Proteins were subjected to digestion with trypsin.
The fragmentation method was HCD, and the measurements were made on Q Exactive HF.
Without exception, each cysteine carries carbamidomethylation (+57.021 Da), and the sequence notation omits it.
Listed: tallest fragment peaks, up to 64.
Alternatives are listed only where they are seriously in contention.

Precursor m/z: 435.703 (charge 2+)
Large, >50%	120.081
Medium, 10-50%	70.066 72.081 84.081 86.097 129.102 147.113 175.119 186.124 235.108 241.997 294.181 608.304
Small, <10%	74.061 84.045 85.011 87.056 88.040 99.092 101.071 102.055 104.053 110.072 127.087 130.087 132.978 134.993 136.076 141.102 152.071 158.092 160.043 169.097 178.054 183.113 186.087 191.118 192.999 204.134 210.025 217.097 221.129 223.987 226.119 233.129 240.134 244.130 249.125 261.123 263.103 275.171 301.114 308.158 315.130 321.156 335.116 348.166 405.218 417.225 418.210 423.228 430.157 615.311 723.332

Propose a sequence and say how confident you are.
FDGQEFK
Conf.: 98%

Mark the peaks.
120.081 → imm. F
129.102 → y1-H2O
84.081 → imm. K-NH3
608.304 → y5
147.113 → y1
294.181 → y2
235.108 → a2
723.332 → y6
130.087 → y1-NH3
102.055 → imm. E
84.045 → imm. E-H2O
88.040 → imm. D
315.130 → internal GQE
263.103 → b2
405.218 → y3-H2O
430.157 → internal DGQE
101.071 → imm. Q
301.114 → internal DGQ
423.228 → y3